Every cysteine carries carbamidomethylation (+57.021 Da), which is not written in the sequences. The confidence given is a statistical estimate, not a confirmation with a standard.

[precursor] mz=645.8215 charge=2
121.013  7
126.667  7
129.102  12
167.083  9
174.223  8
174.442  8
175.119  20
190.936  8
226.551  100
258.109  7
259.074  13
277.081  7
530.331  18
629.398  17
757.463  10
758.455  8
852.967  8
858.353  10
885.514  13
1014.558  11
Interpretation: EM[Oxidation]EQQVEILR
Posterior probability: 0.99
Lower-ranked matches: none in contention
PTMs: oxidation on M2
Theoretical neutral mass: 1289.6286 Da
Bonds covered: 6 of 9
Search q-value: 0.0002
Neutral mass: 1289.628 Da
Interpreted peaks: y1 at 175.119, b2-H2O at 259.074, b2 at 277.081, y4 at 530.331, y5 at 629.398, y6 at 757.463, y7 at 885.514, y8 at 1014.558

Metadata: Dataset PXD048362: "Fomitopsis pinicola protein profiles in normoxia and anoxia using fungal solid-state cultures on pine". Derived from Fomitopsis pinicola. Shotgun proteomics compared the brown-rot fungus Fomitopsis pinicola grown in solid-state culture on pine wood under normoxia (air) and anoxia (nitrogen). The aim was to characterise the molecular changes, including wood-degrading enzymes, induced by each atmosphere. Protein digestion was performed with trypsin. The instrument used was Orbitrap Exploris 480.